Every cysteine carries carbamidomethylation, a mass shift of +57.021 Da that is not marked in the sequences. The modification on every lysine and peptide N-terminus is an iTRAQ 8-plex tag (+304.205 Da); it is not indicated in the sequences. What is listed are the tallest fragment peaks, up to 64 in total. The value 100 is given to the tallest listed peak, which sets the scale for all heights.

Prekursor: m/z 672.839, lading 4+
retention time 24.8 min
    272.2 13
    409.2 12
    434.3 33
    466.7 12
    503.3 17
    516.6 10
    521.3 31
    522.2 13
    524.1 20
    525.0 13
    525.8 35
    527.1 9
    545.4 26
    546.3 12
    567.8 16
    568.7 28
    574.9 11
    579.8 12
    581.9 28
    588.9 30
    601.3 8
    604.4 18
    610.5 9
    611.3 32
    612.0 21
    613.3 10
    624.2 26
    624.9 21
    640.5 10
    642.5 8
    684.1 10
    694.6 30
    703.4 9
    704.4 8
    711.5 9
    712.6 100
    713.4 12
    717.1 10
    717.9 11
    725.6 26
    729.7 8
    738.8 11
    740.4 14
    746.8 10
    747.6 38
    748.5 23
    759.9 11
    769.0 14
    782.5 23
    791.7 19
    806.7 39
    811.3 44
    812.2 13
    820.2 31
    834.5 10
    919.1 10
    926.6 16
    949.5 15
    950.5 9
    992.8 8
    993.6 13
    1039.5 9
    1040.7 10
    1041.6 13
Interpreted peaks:
- y2, 272.2
- b1, 434.3
- b2-H2O, 503.3
- b2, 521.3
- b2+i, 522.2
- b7²⁺, 525.8
- y8²⁺, 611.3
- b11²⁺, 684.1
- y10²⁺, 712.6
- b4 or y11²⁺, 747.6
- y12²⁺, 791.7
- y13²⁺, 820.2
- b5, 834.5
- b6, 949.5
- b6+i, 950.5
Suggested sequence: ESPESDTGSATTSSDDIKPR, 0.99
Elemental formula: C96[13C]14H182N30[15N]2O45; Backbone bonds with an ion: 10 of 19; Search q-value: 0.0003; Residues the ladder does not order: P3-S5, S9-A10, S13-K18, P19-R20

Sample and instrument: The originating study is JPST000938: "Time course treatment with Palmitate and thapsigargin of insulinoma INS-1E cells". Sample: Rattus rattus. The protease used was trypsin. The instrument in this experiment was LTQ Orbitrap Velos; ions were fragmented by CID. Expect fragment mass errors of up to 0.5 m/z.